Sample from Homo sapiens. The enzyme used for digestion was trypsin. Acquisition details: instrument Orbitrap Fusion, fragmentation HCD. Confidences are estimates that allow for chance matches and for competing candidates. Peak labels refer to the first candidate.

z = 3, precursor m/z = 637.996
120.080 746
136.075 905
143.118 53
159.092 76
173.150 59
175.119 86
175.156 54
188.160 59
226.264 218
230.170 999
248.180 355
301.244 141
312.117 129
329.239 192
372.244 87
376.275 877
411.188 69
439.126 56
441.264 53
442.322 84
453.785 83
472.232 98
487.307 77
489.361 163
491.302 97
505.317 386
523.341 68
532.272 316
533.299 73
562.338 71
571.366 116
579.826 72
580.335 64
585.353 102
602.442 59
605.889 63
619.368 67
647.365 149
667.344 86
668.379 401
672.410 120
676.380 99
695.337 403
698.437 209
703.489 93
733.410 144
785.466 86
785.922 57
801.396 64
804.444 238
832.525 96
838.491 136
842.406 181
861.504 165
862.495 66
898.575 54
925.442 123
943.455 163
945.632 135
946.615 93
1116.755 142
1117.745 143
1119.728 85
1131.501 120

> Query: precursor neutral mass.
The value is 1910.966 Da, the product of (m/z − 1.00728) and 3.

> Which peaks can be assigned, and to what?
mz,ion
120.080,immonium F
136.075,immonium Y
230.170,tag ion
372.244,b2
376.275,y1
487.307,y2-H2O
505.317,y2
532.272,b3
667.344,a4
668.379,y3
695.337,b4
838.491,y5
842.406,b5
925.442,b6-H2O
943.455,b6
1131.501,b8

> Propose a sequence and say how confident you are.
(tmt)-AAC(cam)YFTMGLYEK(tmt)
Match confidence: firm, 99%

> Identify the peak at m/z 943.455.
m/z: 943.455 | Ion: b6 | Description: the first 6 residues (AACYFT), charge 1+

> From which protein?
Zinc finger CCCH domain-containing protein 7B (ZC3H7B, Q9UGR2), residues 89 to 100.